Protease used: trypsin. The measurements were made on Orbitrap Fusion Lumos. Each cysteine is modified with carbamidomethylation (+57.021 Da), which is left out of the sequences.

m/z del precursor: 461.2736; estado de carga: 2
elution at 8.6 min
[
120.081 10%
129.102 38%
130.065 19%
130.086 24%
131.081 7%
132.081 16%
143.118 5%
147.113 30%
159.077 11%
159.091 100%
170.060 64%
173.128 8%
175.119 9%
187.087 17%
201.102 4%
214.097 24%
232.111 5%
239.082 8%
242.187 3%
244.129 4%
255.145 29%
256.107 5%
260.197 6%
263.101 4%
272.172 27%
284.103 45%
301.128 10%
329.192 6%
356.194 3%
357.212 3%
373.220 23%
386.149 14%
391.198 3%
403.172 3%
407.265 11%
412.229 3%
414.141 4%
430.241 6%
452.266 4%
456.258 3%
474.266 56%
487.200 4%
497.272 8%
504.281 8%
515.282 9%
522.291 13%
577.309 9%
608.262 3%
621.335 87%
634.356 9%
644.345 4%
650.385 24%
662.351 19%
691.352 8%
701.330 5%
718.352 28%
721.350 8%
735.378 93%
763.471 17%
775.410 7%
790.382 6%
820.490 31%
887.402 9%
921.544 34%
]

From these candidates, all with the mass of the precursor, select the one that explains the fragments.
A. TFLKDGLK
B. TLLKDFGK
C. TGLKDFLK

Final answer: C, TGLKDFLK. For the b and y ions, the match counts are 4 for A, 2 for B and 10 for C.

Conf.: 99%
Fragment ions:
| m/z | ion |
|---|---|
| 147.113 | y1 +K |
| 260.197 | y2 +L |
| 407.265 | y3 +F |
| 522.291 | y4 +D |
| 650.385 | y5 +K |
| 763.471 | y6 +L |
| 820.490 | y7 +G |
| 159.077 | b2 +TG |
| 515.282 | b5 +LKD |
| 662.351 | b6 +F |
| 129.102 | y1-H2O |
| 130.086 | y1-NH3 |
| 242.187 | y2-H2O |
| 504.281 | y4-H2O |
| 497.272 | b5-H2O |
| 644.345 | b6-H2O |
| 131.081 | a2 |
| 634.356 | a6 |
| 452.266 | precursor-H2O++ |
| 921.544 | precursor |
| 357.212 | internal LKD |
| 391.198 | internal KDF |
| 120.081 | immonium F |